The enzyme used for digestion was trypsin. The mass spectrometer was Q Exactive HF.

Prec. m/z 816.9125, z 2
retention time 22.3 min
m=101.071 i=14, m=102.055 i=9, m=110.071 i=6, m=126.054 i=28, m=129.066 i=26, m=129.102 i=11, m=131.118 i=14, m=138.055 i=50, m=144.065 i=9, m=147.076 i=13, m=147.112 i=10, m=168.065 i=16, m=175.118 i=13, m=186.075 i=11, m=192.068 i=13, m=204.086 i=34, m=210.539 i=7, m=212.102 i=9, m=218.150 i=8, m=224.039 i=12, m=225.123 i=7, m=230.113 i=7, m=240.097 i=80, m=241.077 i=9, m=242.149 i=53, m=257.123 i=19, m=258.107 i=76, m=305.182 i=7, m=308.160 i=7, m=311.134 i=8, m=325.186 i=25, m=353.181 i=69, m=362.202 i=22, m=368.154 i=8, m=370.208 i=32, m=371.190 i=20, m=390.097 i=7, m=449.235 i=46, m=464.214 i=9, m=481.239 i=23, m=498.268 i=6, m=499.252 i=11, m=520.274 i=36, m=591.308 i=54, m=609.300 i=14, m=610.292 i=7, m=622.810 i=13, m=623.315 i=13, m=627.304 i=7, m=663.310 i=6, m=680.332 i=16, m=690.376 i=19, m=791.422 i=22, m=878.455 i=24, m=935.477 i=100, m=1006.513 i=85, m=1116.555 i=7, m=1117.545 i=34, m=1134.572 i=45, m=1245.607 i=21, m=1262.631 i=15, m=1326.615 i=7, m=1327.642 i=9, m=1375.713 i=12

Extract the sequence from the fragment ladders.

The precursor appears at m/z 816.9125 with charge 2+; its neutral mass is 1631.810 Da.

With water plus a proton (19.018) as the starting point, the y ladder from the C-terminus reads:
y1 147.112: +128.094 = K
y2 218.150: +71.038 = A
y3 305.182: +87.032 = S
y4 362.202: +57.020 = G
y5 449.235: +87.033 = S
y6 520.274: +71.039 = A
y7 591.308: +71.034 = A
y8 690.376: +99.068 = V
y9 791.422: +101.046 = T
y10 878.455: +87.033 = S
y11 935.477: +57.022 = G
y12 1006.513: +71.036 = A
y13 1134.572: +128.059 = Q
y14 1262.631: +128.059 = Q
y15 1375.713: +113.082 = L/I
From: last y ion; to: whole peptide (MH+); difference: 257.10 = possibly A + W, or E + Q

b series read N-terminus first; origin at a proton (1.007):
b2 258.107: +257.100 = possibly A + W, or E + Q
b3 371.190: +113.083 = L/I
b4 499.252: +128.062 = Q
b5 627.304: +128.052 = Q

Result: <257.100>LQQAGSTVAASGSAK, incomplete where a mass is shown. I and L are not distinguished.

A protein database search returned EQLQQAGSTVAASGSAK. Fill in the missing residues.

EQ accounts for the 257.100 gap (calc. 257.101).
Calculated mass 1631.811 Da; observed 1631.810 Da.

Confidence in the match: 99%
Peaks accounted for: 101.07 [Q immonium], 102.06 [a1+], 129.07 [AG internal], 129.10 [y1-H2O+], 147.11 [y1+], 218.15 [y2+], 230.11 [a2+], 240.10 [b2-H2O+], 242.15 [QL internal], 257.12 [QQ internal], 258.11 [b2+], 305.18 [y3+], 353.18 [b3-H2O+], 362.20 [y4+], 370.21 [QLQ internal], 371.19 [b3+], 449.24 [y5+], 481.24 [b4-H2O+], 498.27 [QLQQ internal], 499.25 [b4+], 520.27 [y6+], 591.31 [y7+], 609.30 [b5-H2O+], 622.81 [y14-H2O++], 623.32 [y14-H2O++ isotope], 627.30 [b5+], 680.33 [b6-H2O+], 690.38 [y8+], 791.42 [y9+], 878.46 [y10+], 935.48 [y11+], 1006.51 [y12+], 1116.56 [y13-H2O+], 1117.55 [y13-NH3+], 1134.57 [y13+], 1245.61 [y14-NH3+], 1262.63 [y14+], 1375.71 [y15+]